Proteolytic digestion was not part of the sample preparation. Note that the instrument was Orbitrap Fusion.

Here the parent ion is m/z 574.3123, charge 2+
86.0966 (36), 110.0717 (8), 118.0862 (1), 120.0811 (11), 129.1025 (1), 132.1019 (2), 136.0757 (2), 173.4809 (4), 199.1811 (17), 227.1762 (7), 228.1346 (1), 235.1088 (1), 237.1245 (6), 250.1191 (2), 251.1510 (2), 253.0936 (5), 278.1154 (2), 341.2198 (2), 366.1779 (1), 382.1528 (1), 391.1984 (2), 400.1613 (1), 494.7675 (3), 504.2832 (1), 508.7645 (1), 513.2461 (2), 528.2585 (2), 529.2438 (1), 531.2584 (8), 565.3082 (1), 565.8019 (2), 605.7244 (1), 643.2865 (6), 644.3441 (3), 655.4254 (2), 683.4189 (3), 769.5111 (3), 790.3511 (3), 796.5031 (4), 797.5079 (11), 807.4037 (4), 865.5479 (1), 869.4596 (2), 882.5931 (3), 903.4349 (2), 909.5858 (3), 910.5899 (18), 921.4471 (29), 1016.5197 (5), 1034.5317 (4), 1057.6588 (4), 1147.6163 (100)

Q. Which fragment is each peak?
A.
132.1019	y1 +L
531.2584	y4 +HDF
644.3441	y5 +L
807.4037	y6 +Y
921.4471	y7 +N
1034.5317	y8 +L
227.1762	b2 +LL
341.2198	b3 +N
504.2832	b4 +Y
869.4596	b7 +LHD
1016.5197	b8 +F
508.7645	b8(2+)
513.2461	y4-H2O
903.4349	y7-H2O
199.1811	a2
565.3082	p-H2O(2+)
565.8019	p-NH3(2+)
1147.6163	p
228.1346	int. LN
250.1191	int. NY-CO
251.1510	int. LH
253.0936	int. HD
278.1154	int. NY
366.1779	int. LHD
391.1984	int. LNY
400.1613	int. HDF
528.2585	int. NYLH
529.2438	int. YLHD
86.0966	immonium L/I
110.0717	immonium H
120.0811	immonium F
136.0757	immonium Y

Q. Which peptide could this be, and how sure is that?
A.
- LLNYLHDFL (confidence 99%)

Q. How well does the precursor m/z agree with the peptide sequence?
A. Against the calculated m/z of 574.3109, the error is +2.4 ppm.